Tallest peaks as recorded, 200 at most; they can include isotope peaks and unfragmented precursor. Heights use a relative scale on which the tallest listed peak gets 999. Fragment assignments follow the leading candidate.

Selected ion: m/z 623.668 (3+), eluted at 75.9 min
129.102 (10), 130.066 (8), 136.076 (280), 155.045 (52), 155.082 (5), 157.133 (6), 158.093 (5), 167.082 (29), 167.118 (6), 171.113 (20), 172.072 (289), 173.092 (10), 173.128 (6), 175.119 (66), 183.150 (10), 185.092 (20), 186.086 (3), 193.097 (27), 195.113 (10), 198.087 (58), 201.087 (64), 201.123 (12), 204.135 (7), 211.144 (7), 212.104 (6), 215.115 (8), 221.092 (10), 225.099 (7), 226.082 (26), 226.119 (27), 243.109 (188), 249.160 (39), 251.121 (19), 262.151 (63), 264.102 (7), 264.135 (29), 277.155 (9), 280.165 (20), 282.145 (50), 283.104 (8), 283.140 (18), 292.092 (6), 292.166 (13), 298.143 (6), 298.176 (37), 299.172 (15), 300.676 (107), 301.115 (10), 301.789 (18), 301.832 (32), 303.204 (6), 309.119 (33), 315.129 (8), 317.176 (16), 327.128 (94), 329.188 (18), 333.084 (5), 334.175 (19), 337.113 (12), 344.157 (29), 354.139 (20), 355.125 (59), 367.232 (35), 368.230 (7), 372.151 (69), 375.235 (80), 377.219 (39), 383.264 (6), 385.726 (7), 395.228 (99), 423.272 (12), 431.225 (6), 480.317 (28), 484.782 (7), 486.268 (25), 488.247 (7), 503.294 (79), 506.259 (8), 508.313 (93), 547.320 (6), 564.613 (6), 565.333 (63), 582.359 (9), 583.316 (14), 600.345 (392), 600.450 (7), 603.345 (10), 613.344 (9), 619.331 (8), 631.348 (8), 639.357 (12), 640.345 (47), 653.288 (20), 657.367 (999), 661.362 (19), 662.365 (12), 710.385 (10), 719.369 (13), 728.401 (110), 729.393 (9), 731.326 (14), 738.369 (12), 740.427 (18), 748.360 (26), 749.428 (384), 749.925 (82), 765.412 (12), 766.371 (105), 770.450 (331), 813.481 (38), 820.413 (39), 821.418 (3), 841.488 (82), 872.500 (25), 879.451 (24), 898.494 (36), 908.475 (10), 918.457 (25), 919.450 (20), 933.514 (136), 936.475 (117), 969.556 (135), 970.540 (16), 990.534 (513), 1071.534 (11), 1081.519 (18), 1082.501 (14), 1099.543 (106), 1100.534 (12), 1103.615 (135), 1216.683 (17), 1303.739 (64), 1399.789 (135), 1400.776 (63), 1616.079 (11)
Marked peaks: 175.119 -> y1 | 262.151 -> y2 | 375.235 -> y3 | 503.294 -> y4 | 600.345 -> y5 | 300.676 -> y5^2 | 657.367 -> y6 | 329.188 -> y6^2 | 770.450 -> y7 | 385.726 -> y7^2 | 933.514 -> y8 | 990.534 -> y9 | 1103.615 -> y10 | 1303.739 -> y12 | 749.428 -> y14^2 | 172.072 -> b2 | 243.109 -> b3 | 372.151 -> b4 | 653.288 -> b7 | 766.371 -> b8 | 879.451 -> b9 | 936.475 -> b10 | 1099.543 -> b11 | 158.093 -> y1-NH3 | 486.268 -> y4-NH3 | 583.316 -> y5-NH3 | 292.166 -> y5-NH3^2 | 639.357 -> y6-H2O | 640.345 -> y6-NH3 | 377.219 -> y7-NH3^2 | 740.427 -> y14-H2O^2 | 155.045 -> b2-NH3 | 225.099 -> b3-H2O | 226.082 -> b3-NH3 | 354.139 -> b4-H2O | 355.125 -> b4-NH3 | 748.360 -> b8-H2O | 918.457 -> b10-H2O | 1081.519 -> b11-H2O | 1082.501 -> b11-NH3 | 215.115 -> a3 | 344.157 -> a4 | 155.082 -> int(GP) | 167.082 -> int(PS-H2O) | 167.118 -> int(PP-CO) | 171.113 -> int(LG) | 173.092 -> int(AE-CO) | 173.128 -> int(SL-CO) | 185.092 -> int(PS) | 186.086 -> int(NA) | 193.097 -> int(GY-CO) | 195.113 -> int(PP) | 201.087 -> int(AE) | 201.123 -> int(SL) | 221.092 -> int(GY) | 226.119 -> int(PQ) | 249.160 -> int(YL-CO) | 264.135 -> int(PPS-H2O) | 277.155 -> int(YL) | 280.165 -> int(PSL-H2O) | 282.145 -> int(PPS) | 283.140 -> int(GPQ) | 298.176 -> int(PSL) | 315.129 -> int(NAE) | 334.175 -> int(LGY) | 395.228 -> int(PPSL) | 431.225 -> int(YLGP) | 508.313 -> int(PPSLL) | 565.333 -> int(PPSLLG) | 631.348 -> int(PSLLGY) | 136.076 -> immonium Y | 749.925 -> y14^2 M+1
Interpretation: GNAEPPSLLGYLGPQISR 99%
Monoisotopic mass: 1867.9792 Da
Bond coverage: 15 of 17
Source protein: Nucleoporin NUP188 (SMACR_02230, A0A8S8ZMT2)
Protein's organism: Sordaria macrospora
Residues the ladder does not order: G1-N2

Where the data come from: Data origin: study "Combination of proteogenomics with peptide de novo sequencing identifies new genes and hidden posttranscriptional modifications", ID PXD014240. The sample material stems from Sordaria macrospora. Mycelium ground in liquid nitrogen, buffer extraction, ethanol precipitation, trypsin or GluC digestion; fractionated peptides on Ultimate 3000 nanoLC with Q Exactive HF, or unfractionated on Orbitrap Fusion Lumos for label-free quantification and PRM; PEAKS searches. The sample: strain: R19027 (wild type); genotype: wild type; genome: PRJNA391581; material: mycelium; time: 7 days; medium: BMM liquid medium; method: trypsin digestion, pH 8. Proteolysis: trypsin.